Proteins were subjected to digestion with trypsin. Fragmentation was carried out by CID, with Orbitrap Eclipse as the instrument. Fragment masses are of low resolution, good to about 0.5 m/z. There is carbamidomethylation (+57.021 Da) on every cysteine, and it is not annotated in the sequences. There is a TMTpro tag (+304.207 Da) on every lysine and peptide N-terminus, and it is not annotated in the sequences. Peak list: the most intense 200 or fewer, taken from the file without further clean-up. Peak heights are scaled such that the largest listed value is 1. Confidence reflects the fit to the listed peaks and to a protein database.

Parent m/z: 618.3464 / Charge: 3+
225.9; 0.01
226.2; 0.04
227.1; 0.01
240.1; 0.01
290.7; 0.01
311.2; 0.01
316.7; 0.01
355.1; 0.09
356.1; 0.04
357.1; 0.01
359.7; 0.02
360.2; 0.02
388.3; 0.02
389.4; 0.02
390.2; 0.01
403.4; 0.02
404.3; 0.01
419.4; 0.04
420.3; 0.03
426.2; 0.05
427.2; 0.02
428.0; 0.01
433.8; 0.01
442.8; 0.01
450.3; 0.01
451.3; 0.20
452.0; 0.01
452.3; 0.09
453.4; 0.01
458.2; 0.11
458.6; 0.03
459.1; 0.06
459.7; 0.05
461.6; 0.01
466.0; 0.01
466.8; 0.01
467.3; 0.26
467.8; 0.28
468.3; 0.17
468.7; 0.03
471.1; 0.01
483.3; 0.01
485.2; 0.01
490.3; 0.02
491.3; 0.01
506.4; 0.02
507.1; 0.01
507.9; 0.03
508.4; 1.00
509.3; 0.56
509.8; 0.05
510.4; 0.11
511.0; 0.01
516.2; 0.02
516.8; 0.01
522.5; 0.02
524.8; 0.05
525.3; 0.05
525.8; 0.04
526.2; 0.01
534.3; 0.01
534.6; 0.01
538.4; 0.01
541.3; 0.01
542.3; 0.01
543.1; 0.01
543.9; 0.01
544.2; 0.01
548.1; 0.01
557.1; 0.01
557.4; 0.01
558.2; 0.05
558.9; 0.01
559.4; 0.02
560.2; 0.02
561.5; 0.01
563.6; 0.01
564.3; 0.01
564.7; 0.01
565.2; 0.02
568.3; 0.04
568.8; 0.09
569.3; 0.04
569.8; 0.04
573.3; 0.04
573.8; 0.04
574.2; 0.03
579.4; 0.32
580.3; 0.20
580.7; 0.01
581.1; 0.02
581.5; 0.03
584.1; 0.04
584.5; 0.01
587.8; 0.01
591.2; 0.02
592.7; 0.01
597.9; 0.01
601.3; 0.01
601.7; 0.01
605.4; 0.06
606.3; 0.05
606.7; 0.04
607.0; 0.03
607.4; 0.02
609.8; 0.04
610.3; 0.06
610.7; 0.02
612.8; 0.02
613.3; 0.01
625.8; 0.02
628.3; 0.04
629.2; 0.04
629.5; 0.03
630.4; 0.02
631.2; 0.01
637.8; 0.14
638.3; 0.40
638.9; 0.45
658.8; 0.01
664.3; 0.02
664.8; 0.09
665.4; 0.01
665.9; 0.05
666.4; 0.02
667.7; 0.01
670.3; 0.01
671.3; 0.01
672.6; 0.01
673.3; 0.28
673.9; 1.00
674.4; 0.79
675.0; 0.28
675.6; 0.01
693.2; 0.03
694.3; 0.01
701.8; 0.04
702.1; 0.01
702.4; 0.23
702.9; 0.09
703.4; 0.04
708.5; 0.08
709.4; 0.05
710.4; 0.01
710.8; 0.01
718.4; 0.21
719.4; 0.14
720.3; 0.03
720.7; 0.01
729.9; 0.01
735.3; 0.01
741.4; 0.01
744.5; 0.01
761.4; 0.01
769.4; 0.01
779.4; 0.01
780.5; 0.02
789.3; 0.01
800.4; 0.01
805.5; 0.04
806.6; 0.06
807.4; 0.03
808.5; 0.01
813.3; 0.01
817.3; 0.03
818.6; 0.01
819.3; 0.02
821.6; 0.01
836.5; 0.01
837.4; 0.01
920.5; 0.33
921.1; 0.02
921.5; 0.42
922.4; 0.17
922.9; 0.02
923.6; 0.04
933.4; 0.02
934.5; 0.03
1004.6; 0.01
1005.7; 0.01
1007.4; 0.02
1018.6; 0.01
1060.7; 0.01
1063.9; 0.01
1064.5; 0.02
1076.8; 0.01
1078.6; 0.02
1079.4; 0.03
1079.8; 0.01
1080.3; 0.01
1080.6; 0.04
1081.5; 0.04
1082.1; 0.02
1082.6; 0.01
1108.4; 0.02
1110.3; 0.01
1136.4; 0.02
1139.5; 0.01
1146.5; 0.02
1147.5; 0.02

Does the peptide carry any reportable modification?
None.

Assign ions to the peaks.
451.3 = y(1) +K, 508.4 = y(2) +G, 579.4 = y(3) +A, 708.5 = y(4) +E, 467.3 = y(6)(2+) +PQ, 524.8 = y(7)(2+) +D, 568.8 = y(8)(2+) +S, 674.4 = y(10)(2+) +VI, 506.4 = b(2) +NS, 605.4 = b(3) +V, 805.5 = b(5) +IS, 920.5 = b(6) +D, 573.3 = b(8)(2+) +PQ, 638.3 = b(9)(2+) +E, 673.3 = b(10)(2+) +A, 458.2 = y(6)-H2O(2+), 664.8 = b(10)-H2O(2+) or b(10)-NH3(2+), 718.4 = b(4) or y(11)(2+)

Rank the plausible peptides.
NSVISDPQEAGK (99%)

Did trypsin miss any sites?
None.